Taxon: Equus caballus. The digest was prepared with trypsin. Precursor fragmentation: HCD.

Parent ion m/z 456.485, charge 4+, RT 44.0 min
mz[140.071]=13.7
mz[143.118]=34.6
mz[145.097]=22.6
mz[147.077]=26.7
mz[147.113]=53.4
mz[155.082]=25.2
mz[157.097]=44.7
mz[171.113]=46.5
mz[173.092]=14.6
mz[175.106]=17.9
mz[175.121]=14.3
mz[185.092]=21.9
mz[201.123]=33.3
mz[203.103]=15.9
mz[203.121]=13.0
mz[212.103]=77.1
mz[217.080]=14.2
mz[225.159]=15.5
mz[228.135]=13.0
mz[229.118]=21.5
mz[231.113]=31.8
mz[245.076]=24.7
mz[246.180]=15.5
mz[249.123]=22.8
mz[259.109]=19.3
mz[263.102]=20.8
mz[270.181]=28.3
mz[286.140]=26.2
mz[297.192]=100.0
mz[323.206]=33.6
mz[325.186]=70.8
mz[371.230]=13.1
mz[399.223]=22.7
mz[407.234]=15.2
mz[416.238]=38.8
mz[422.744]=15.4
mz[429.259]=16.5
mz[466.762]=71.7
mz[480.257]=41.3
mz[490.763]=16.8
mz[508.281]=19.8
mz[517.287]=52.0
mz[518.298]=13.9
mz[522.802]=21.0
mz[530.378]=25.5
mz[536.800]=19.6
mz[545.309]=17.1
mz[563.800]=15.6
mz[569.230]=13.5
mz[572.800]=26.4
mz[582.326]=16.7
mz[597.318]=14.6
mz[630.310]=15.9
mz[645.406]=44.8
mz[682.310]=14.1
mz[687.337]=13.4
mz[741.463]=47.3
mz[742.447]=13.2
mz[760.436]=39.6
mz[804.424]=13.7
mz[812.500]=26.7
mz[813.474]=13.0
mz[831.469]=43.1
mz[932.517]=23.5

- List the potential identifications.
  1. LGVEFDETTADDRKVK (very strong)

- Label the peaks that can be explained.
  a2	143.118
y1	147.113
b2	171.113
y2	246.180
b3	270.181
int(GVE)	286.140
y5(2+)	323.206
a4	371.230
b4	399.223
y7-H2O(2+)	407.234
y7(2+)	416.238
y8(2+)	466.762
y9-H2O(2+)	508.281
y9(2+)	517.287
y4	530.378
y10-H2O(2+)	572.800
y11-H2O(2+)	630.310
y5	645.406
y6	760.436
y7	831.469
y8	932.517

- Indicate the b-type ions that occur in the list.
  b2, b3 and b4.

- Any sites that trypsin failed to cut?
  Yes: after R13 and K14 (2 in all).

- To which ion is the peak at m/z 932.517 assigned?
  m/z 932.517 represents y8, namely the last 8 residues (TADDRKVK), charge 1+.